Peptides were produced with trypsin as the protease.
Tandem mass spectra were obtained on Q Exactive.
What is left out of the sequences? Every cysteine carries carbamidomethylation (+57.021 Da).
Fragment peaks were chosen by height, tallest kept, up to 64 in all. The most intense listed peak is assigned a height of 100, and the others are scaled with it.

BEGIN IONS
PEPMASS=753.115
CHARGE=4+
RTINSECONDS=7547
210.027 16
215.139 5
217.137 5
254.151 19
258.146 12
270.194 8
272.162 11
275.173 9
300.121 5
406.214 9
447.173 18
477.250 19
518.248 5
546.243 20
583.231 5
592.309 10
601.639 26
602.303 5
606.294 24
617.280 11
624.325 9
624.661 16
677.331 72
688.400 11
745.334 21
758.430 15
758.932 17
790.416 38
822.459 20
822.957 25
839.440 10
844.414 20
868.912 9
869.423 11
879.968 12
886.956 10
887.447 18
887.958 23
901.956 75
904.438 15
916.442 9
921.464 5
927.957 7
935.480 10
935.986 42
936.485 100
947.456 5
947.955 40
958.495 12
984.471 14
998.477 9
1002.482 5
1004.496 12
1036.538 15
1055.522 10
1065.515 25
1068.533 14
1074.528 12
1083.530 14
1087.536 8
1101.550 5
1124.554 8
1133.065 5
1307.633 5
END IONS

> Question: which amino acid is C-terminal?
The residue is lysine (K).

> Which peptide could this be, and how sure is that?
TSEEVAQVGTISAN[Deamidated]GEKEIGSMIAEAMQK
Assignment confidence: 0.95

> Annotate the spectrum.
677.331 = y6 | 947.955 = y18^2 | 790.416 = y7 | 1065.515 = y10 | 606.294 = y5 | 745.334 = b7 | 546.243 = b5 | 844.414 = b8 | 477.250 = y4 | 254.151 = internal GTI-H2O | 447.173 = b4 | 904.438 = y17^2 | 984.471 = b10-H2O | 1083.530 = y21^2 | 1074.528 = y21-H2O^2 | 1004.496 = y19^2 | 258.146 = y2-NH3 | 617.280 = b6 | 272.162 = internal GTI | 916.442 = b18^2 | 868.912 = y16^2 | 406.214 = y3 | 275.173 = y2 | 1124.554 = y22-NH3^2 | 1307.633 = y12 | 921.464 = y8 | 300.121 = b3-H2O | 215.139 = internal TI | 1002.482 = b10 | 1133.065 = y22^2 | 518.248 = a5

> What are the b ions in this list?
b4, b5, b6, b7, b8, b10 and b18.

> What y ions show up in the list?
y2, y3, y4, y5, y6, y7, y8, y10, y12, y16, y17, y18, y19, y21 and y22.

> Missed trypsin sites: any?
n = 1; after K17.